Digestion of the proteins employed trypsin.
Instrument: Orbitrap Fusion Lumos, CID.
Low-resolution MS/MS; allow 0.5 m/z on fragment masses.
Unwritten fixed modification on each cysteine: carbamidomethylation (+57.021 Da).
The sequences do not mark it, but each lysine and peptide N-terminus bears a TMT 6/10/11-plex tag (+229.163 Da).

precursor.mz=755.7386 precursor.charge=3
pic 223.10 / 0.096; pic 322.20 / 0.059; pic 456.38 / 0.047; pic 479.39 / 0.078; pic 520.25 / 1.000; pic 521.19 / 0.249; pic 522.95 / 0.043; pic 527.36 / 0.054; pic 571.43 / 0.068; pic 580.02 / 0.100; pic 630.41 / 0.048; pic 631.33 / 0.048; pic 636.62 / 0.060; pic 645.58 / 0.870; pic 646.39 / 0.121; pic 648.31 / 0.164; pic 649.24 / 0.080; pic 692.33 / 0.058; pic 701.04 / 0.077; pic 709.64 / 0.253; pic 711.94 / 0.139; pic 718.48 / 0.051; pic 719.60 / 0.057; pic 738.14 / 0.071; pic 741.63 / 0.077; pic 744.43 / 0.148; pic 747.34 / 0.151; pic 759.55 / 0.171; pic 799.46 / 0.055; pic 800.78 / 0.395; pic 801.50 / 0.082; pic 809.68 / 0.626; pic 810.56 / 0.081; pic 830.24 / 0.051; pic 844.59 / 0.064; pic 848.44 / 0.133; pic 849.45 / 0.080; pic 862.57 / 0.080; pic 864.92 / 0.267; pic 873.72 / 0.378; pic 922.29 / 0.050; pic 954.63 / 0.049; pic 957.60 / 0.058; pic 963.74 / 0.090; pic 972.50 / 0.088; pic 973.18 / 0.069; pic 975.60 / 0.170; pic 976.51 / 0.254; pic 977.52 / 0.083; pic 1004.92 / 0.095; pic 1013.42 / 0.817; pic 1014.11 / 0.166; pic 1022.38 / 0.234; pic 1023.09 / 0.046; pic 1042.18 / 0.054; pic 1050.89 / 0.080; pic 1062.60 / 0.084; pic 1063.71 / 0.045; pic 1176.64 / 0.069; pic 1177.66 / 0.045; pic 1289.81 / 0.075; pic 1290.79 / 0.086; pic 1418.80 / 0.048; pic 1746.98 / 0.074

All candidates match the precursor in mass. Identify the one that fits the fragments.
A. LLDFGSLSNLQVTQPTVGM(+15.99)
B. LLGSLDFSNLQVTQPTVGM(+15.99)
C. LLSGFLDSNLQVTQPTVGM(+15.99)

Answer: A
How many b and y ions does each candidate match? 15 for A, 12 for B and 13 for C.

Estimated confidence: fairly confident
Other contenders: LLDFGSLSNLQTVQPTVGM(+15.99) [doubtful]
Assigned peaks under the best match:
* 520.25 = y5
* 645.58 = b10++
* 1013.42 = b17-H2O++
* 809.68 = b13++
* 800.78 = b13-H2O++
* 873.72 = b14++
* 976.51 = y9
* 709.64 = b11++
* 521.19 = y5 M+1
* 1022.38 = b17++
* 975.60 = b7
* 648.31 = y6
* 848.44 = y8
* 580.02 = b9-H2O++
* 223.10 = y2
* 963.74 = b16-H2O++
* 972.50 = b16++
* 1290.79 = y12
* 1062.60 = b8
* 977.52 = y9 M+1
* 862.57 = b6
* 1050.89 = b18++
* 849.45 = y8 M+1
* 649.24 = y6 M+1
* 1289.81 = b10
* 1176.64 = b9
* 571.43 = b3
* 844.59 = b6-H2O
* 322.20 = y3
* 957.60 = b7-H2O
* 718.48 = b4
* 922.29 = b15++
* 630.41 = y6-H2O
* 456.38 = b2
* 1177.66 = b9 M+1
* 1063.71 = b8 M+1